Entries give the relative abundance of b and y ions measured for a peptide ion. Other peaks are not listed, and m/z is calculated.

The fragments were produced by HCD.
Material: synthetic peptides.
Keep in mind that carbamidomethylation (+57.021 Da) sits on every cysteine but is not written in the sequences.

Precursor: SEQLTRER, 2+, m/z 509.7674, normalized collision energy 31
(401.730;100) = y6^2+
(175.119;94) = y1
(217.082;44) = b2
(844.416;39) = b7
(345.140;31) = b3
(304.162;19) = y2
(466.251;14) = y7^2+
(715.373;14) = b6
(561.310;13) = y4
(458.225;9) = b4
(674.394;8) = y5
(802.453;6) = y6

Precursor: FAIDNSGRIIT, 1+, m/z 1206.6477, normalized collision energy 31
(760.431;100) = y7
(861.421;35) = b8
(1087.589;31) = b10
(1059.579;31) = y10
(974.505;8) = b9
(646.388;7) = y6

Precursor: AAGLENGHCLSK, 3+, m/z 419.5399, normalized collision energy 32
(143.081;100) = b2
(815.383;43) = y7
(234.145;38) = y2
(507.260;36) = y4
(944.425;32) = y8
(701.340;31) = y6
(557.769;27) = y10^2+
(147.113;27) = y1
(200.103;21) = b3
(644.318;20) = y5
(408.195;17) = y7^2+
(472.716;13) = y8^2+
(529.258;12) = y9^2+
(347.229;9) = y3
(593.288;8) = y11^2+
(351.174;7) = y6^2+
(313.187;7) = b4
(322.663;5) = y5^2+
(455.695;3) = b9^2+
(910.384;3) = b9

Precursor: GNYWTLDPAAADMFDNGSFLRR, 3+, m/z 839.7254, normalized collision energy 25
(834.402;100) = y15^2+
(998.981;90) = y18^2+
(948.457;45) = y17^2+
(1092.021;43) = y19^2+
(891.915;41) = y16^2+
(335.135;25) = b3
(750.357;11) = y13^2+
(172.072;11) = b2
(521.214;8) = b4
(622.262;5) = b5
(1173.552;4) = y20^2+
(621.806;4) = y10^2+
(849.469;3) = y7
(1242.605;3) = y10
(850.373;2) = b7
(175.119;2) = y1

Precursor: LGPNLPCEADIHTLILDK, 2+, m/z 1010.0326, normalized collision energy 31
(1524.773;100) = y13
(382.208;47) = b4
(495.293;30) = b5
(375.224;26) = y3
(762.890;23) = y13^2+
(952.583;17) = y8
(839.499;15) = y7
(488.308;14) = y4
(924.980;13) = y16^2+
(702.440;13) = y6
(262.140;11) = y2
(1267.689;9) = y11
(1138.647;8) = y10
(147.113;8) = y1
(601.392;7) = y5
(953.491;7) = y17^2+
(1644.841;7) = b15
(819.432;6) = y14^2+
(766.382;5) = b14^2+
(1067.609;5) = y9

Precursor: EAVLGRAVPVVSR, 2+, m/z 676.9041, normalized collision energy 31
(612.383;100) = y12^2+
(175.119;59) = y1
(557.341;42) = y5
(727.446;35) = y7
(796.468;31) = b8
(300.155;30) = b3
(201.087;30) = b2
(992.589;21) = b10
(1178.689;19) = b12
(656.409;15) = y6
(1091.657;14) = b11
(262.151;13) = y2
(527.330;11) = y10^2+
(626.362;10) = b6
(576.864;6) = y11^2+
(447.264;5) = b9^2+
(470.788;5) = y9^2+
(496.798;5) = b10^2+

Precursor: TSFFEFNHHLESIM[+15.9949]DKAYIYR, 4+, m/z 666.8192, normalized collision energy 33
(685.367;100) = y5
(777.041;80) = y18^3+
(189.087;53) = b2
(826.063;48) = y19^3+
(728.018;44) = y17^3+
(614.330;42) = y4
(685.004;42) = y16^3+
(638.324;34) = y10^2+
(827.917;30) = y13^2+
(928.489;28) = y7
(175.119;27) = y1
(813.462;22) = y6
(407.235;21) = y6^2+
(538.266;21) = y8^2+
(759.387;18) = y12^2+
(896.446;16) = y14^2+
(953.467;16) = y15^2+
(451.266;15) = y3
(1075.524;14) = y8
(702.845;12) = y11^2+
(464.748;12) = y7^2+
(338.182;12) = y2
(635.981;10) = y15^3+
(597.966;10) = y14^3+
(552.280;8) = y13^3+